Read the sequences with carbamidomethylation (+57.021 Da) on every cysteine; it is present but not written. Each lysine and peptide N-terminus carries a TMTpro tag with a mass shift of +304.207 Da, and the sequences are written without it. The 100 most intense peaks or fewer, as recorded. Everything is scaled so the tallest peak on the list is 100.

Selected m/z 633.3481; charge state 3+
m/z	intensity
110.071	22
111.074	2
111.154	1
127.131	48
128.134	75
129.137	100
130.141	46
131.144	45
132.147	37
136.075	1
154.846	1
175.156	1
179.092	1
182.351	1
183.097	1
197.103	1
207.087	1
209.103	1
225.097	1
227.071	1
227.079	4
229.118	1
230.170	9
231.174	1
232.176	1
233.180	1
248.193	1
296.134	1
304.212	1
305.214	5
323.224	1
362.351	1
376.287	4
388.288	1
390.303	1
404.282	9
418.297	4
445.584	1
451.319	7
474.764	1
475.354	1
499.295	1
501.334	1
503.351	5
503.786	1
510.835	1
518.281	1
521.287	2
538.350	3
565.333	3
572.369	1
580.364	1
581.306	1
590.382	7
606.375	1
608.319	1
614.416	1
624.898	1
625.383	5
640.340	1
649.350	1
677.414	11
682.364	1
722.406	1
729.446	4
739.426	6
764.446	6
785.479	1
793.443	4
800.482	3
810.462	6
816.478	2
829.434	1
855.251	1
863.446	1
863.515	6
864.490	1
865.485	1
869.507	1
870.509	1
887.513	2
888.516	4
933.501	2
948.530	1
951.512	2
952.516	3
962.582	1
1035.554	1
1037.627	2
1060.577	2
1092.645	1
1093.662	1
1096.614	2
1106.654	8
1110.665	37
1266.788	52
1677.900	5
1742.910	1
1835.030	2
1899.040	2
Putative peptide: LM[Oxidation]IDASHANSSK
How sure: secure, 99%
Mods: oxidation on M2; Precursor error: +0.0 ppm; Share of listed intensity explained: 66%; Bonds covered: 9 of 11; Observed mass: 1897.022 Da
Fragment assignments:
110.071: imm(H)
111.074: imm(H)+i
127.131: reporter ion
128.134: reporter ion
129.137: reporter ion
130.141: reporter ion
131.144: reporter ion
132.147: reporter ion
296.134: int ASH
305.214: intact tag
390.303: a1
418.297: b1
451.319: y1
501.334: b2-CH4SO
538.350: y2
565.333: b2
614.416: b3-CH4SO
625.383: y3
722.406: y4-NH3
729.446: b4-CH4SO
739.426: y4
793.443: b4
800.482: b5-CH4SO
810.462: y5
887.513: b6-CH4SO
933.501: b6-H2O
951.512: b6

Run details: For digestion, trypsin was used. The data come from Orbitrap Exploris 480. Where isotope peaks gave a fragment's charge, it was converted to its singly charged m/z.